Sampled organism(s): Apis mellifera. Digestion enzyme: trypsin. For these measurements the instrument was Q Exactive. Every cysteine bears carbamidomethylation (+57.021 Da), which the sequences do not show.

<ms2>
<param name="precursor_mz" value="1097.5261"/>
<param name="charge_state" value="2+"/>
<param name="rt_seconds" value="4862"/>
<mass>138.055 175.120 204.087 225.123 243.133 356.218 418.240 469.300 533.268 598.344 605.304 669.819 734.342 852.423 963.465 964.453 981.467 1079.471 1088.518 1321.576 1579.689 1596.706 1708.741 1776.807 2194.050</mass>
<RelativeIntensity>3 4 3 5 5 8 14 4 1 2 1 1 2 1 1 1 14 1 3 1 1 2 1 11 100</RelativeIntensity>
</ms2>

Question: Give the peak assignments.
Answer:
175.120 y1 +R
418.240 y4 +GSV
533.268 y5 +D
852.423 y7 +YR
981.467 y8 +E
605.304 y10^2+ +ID
669.819 y11^2+ +E
734.342 y12^2+ +E
1596.706 y13 +E
243.133 b2 +[Acetyl]-SL
356.218 b3 +L
469.300 b4 +L
598.344 b5 +E
1776.807 b14
963.465 y8-H2O
964.453 y8-NH3
1079.471 y9-NH3
1321.576 y11-NH3
1579.689 y13-NH3
1708.741 y14-NH3
225.123 b2-H2O
1088.518 parent-H2O^2+
2194.050 parent

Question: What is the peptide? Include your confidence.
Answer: [Acetyl]-SLLLEEEEIDEYRDGSVR
Chance of being right: 99%

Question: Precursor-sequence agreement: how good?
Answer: The computed m/z is 1097.5291; the error is therefore -2.8 ppm.

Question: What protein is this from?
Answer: Uridine phosphorylase 1 isoform X2 (LOC411599, A0A7M7GRP7), residues 2 to 19.